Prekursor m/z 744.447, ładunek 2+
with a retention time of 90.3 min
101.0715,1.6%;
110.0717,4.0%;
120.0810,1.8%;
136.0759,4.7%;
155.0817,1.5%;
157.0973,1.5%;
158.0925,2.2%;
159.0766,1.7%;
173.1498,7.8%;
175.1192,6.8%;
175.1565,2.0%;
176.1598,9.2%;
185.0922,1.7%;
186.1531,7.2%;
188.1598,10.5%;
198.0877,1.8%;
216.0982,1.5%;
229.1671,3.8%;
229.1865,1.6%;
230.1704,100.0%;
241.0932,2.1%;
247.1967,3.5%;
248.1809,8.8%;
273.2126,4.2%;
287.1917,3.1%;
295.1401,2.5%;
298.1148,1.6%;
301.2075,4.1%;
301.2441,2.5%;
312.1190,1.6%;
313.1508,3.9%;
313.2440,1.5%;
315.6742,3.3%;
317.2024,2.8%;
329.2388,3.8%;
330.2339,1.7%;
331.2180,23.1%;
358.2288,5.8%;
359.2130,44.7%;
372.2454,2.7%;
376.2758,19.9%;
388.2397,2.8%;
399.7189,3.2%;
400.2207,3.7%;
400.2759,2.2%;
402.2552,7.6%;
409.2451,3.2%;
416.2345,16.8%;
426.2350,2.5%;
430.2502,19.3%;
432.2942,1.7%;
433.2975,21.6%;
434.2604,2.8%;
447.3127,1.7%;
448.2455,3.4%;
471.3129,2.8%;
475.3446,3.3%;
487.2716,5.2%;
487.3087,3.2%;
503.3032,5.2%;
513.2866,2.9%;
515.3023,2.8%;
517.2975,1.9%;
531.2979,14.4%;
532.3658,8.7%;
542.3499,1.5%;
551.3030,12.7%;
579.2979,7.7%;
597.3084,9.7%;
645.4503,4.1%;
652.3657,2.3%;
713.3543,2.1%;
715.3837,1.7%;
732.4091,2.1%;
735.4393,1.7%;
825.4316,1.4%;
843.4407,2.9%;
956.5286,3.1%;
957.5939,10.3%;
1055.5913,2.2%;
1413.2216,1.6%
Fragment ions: 101.0715 [immonium Q], 230.1704 [cleaved tag], 295.1401 [internal PSQ-18], 313.1508 [internal PSQ], 331.2180 [a1], 359.2130 [b1], 376.2758 [y1], 402.2552 [a2], 426.2350 [internal PSQL], 430.2502 [b2], 433.2975 [y2], 503.3032 [a3], 513.2866 [b3-18], 531.2979 [b3], 532.3658 [y3], 645.4503 [y4], 715.3837 [b5], 735.4393 [p-18^2+], 825.4316 [b6-18], 843.4407 [b6], 956.5286 [b7], 957.5939 [y7], 1055.5913 [b8]
Call: [TMT6plex]-EATPSQLVGK[TMT6plex]
Probability: 0.99
Chemical formula: C60[13C]8H116N14[15N]2O20 | Calculated monoisotopic mass: 1486.8761 Da | Share of listed intensity explained: 58% | Species: Emiliania huxleyi | Measured neutral mass: 1486.879 Da

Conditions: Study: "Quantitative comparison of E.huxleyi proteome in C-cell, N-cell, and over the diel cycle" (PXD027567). The material is from Emiliania huxleyi. Quantitative TMT proteomics of whole-cell Emiliania huxleyi proteome over a 24 hour light/dark cycle, and comparing calcifying C-cells with non-calcifying N-cells. The design samples time points across the diel cycle. The digesting enzyme was trypsin. Peptides were fragmented with HCD and the spectra were recorded on Q Exactive HF.